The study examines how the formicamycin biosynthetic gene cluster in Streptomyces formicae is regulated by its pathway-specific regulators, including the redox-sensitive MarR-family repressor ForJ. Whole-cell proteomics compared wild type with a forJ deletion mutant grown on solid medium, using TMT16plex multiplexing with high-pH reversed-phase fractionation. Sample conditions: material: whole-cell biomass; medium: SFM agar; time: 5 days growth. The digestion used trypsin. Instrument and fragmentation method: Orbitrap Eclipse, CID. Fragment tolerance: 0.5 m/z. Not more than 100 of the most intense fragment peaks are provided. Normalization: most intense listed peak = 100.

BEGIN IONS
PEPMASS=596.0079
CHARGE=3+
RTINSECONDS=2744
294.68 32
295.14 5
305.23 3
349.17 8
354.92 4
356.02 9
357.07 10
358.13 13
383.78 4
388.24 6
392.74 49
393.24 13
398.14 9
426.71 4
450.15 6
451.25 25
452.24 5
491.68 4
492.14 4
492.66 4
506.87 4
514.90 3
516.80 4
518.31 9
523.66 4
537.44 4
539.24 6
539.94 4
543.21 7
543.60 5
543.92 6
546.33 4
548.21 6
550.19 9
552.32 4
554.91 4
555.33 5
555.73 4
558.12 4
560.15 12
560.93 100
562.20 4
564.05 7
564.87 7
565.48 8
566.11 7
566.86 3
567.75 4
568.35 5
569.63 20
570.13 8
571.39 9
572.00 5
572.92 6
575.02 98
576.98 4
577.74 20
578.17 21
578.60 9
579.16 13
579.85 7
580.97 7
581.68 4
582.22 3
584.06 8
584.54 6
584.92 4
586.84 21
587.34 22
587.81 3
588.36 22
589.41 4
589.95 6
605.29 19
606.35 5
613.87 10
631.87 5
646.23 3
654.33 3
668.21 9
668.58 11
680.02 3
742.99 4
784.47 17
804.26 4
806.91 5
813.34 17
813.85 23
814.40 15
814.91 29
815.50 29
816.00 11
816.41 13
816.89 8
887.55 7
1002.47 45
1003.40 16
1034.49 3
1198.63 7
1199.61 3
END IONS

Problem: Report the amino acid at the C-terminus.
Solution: Lysine, symbol K.

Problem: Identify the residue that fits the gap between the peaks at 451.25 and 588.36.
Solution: The gap is 137.11, which matches histidine (H), residue mass 137.06.

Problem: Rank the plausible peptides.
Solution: {"(+304.21)-AAASPNADPVHK(+304.21)": "almost certain"}

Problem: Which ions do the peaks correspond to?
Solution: 451.25 = y(1), 588.36 = y(2), 294.68 = y(2) 2+, 784.47 = y(4), 392.74 = y(4) 2+, 518.31 = b(3), 605.29 = b(4), 887.55 = b(7), 1002.47 = b(8), 550.19 = b(9) 2+, 1198.63 = b(10), 668.58 = b(11) 2+, 571.39 = y(2)-NH3, 587.34 = b(4)-H2O, 452.24 = y(1) iso1, 589.41 = y(2) iso1, 606.35 = b(4) iso1, 1003.40 = b(8) iso1, 1199.61 = b(10) iso1

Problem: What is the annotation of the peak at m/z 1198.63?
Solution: The peak at m/z 1198.63 comes from b(10), that is, the first 10 residues (AAASPNADPV), charge 1+.

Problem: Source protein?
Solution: ATP-dependent zinc metalloprotease FtsH (ftsH, A0A291QCN8), residues 430 to 441.

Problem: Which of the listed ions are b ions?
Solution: b3, b4, b7, b8, b9, b10 and b11.